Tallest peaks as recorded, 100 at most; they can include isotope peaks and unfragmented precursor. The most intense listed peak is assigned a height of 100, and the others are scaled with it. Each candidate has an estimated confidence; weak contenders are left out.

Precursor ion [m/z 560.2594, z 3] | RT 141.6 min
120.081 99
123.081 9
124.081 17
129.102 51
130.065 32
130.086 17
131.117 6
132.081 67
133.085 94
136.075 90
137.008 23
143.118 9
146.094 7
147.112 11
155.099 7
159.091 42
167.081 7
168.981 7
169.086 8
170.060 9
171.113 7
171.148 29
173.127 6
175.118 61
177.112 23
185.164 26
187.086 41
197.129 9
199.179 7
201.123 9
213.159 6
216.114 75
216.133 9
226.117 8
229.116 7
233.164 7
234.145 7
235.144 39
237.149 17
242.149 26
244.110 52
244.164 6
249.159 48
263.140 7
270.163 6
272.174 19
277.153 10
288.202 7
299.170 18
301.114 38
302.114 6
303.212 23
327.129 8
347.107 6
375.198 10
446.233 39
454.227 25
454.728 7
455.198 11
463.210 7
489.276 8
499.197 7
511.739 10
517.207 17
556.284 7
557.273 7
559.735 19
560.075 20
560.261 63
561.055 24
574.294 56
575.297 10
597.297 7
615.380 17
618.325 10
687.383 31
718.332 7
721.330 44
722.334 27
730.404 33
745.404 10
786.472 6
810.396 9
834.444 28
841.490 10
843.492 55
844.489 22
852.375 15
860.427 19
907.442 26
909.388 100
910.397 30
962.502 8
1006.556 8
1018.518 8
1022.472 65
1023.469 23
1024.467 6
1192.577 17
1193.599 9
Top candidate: GWDQGLLGMCEGEKR (99%)
Molecular formula: C70H111N21O23S2
Matched intensity: 32%
Bond coverage: 9 of 14
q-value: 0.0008
Ion assignments: 175.118 -> y_1 +R, 303.212 -> y_2 +K, 489.276 -> y_4 +GE, 721.330 -> y_6 +CE, 852.375 -> y_7 +M, 909.388 -> y_8 +G, 455.198 -> y_8^2, 1022.472 -> y_9 +L, 511.739 -> y_9^2, 1192.577 -> y_11 +GL, 718.332 -> y_13^2 +DQ, 244.110 -> b_2 +GW, 216.114 -> a_2, 560.261 -> precursor^3, 299.170 -> int(QGL), 301.114 -> int(DQG), 159.091 -> immonium W, 302.114 -> int(DQG) iso1, 722.334 -> y_6 iso1, 910.397 -> y_8 iso1, 1023.469 -> y_9 iso1, 1024.467 -> y_9 iso2

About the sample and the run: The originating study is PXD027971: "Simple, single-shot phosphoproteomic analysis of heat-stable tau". Organisms in this study: Macaca mulatta and Rattus norvegicus. Sample conditions: material: dorsolateral prefrontal cortex; time: 25.3 years of age; age group: aged; extract: heat-stable fraction, total lysate (unenriched). The peptides come from proteins digested with trypsin. Run on Q Exactive.